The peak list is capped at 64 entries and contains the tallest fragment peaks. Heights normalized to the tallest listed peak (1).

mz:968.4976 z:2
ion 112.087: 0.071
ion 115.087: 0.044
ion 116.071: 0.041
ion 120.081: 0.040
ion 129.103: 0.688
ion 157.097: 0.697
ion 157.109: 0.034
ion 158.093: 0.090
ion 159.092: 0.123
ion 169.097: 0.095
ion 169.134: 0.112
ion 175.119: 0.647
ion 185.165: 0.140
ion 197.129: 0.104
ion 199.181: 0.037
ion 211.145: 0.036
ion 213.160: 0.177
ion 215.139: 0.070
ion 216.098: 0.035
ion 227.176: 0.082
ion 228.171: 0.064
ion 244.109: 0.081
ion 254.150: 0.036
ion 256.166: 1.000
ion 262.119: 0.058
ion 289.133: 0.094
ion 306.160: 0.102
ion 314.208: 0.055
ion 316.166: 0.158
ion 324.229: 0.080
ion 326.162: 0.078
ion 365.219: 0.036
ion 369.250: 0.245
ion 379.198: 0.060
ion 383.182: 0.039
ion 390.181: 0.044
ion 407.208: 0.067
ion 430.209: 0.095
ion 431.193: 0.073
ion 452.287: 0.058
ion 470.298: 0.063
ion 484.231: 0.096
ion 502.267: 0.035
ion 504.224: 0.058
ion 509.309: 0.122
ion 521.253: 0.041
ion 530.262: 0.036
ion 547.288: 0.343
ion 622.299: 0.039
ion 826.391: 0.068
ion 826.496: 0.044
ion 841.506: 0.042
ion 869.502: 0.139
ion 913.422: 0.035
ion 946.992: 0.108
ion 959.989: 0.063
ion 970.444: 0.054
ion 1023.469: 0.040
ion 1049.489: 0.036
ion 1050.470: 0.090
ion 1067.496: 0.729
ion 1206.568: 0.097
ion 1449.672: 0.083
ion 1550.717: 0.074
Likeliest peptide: [Carbamyl]-IVLTGWRPGSGFTNTMR
How sure: confident
Elemental formula: C85H134N26O24S; Calculated monoisotopic mass: 1934.9785 Da; Precursor error: +1.1 ppm; Protein's organism: Homo sapiens; Observed mass: 1934.981 Da; Residues whose order the peaks leave open: G5-R7, G11-F12
Explained peaks:
* 112.087 = immonium R-NH3
* 120.081 = immonium F
* 129.103 = a(1)
* 157.097 = b(1)
* 157.109 = y(1)-H2O
* 158.093 = y(1)-NH3
* 159.092 = immonium W
* 175.119 = y(1)
* 185.165 = internal VL-CO
* 197.129 = internal LT-H2O
* 213.160 = internal VL
* 215.139 = internal LT
* 216.098 = internal TN
* 228.171 = a(2)
* 244.109 = internal GW
* 256.166 = b(2)
* 289.133 = y(2)-NH3
* 306.160 = y(2)
* 314.208 = internal VLT
* 369.250 = b(3)
* 390.181 = y(3)-NH3
* 407.208 = y(3)
* 452.287 = b(4)-H2O
* 470.298 = b(4)
* 504.224 = y(4)-NH3
* 509.309 = b(5)-H2O
* 521.253 = y(4)
* 622.299 = y(5)
* 826.391 = y(7)
* 841.506 = a(7)
* 869.502 = b(7)
* 913.422 = y(8)
* 959.989 = parent-NH3 2+
* 970.444 = y(9)
* 1049.489 = y(10)-H2O
* 1050.470 = y(10)-NH3
* 1067.496 = y(10)
* 1206.568 = y(11)-NH3
* 1449.672 = y(13)-NH3
* 1550.717 = y(14)-NH3

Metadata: Sample origin: Homo sapiens. Fragmentation was done with HCD.